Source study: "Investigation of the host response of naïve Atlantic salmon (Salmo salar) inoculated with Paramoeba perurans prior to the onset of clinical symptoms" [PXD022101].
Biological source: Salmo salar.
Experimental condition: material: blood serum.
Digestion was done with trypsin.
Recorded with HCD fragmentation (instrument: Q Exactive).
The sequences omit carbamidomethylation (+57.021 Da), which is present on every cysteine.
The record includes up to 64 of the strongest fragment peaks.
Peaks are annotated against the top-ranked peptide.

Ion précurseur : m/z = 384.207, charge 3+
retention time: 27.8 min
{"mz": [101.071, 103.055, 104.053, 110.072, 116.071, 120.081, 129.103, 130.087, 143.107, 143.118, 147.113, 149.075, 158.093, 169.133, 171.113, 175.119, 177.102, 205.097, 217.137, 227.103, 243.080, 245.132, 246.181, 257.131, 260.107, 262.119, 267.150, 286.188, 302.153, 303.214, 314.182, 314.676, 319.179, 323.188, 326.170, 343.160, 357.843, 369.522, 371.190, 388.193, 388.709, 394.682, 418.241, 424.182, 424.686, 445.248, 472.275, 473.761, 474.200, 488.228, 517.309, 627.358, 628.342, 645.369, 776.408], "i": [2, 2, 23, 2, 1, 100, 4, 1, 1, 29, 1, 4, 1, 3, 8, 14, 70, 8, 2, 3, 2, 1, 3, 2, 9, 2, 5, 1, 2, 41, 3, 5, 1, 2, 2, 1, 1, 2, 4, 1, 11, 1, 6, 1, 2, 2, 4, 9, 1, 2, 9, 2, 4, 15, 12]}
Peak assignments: {"175.119": "y1", "303.214": "y2", "418.241": "y3", "517.309": "y4", "645.369": "y5", "323.188": "y5++", "776.408": "y6", "388.709": "y6++", "445.248": "y7++", "473.761": "y8++", "205.097": "b2", "262.119": "b3", "158.093": "y1-NH3", "286.188": "y2-NH3", "627.358": "y5-H2O", "628.342": "y5-NH3", "314.182": "y5-H2O++", "314.676": "y5-NH3++", "488.228": "b5-H2O", "177.102": "a2", "143.118": "GL-CO internal", "171.113": "GL internal", "217.137": "LM-CO internal", "245.132": "LM internal", "260.107": "MQ internal", "302.153": "GLM internal", "343.160": "QVD internal", "474.200": "MQVD internal", "101.071": "immonium Q", "104.053": "immonium M", "120.081": "immonium F"}
First choice: GFGLMQVDKR
ID confidence: 99%
Other possibilities: n/a
PTMs: none; Molecular formula: C50H83N15O14S; Explained intensity: 88%; Cleavages seen: 8 of 9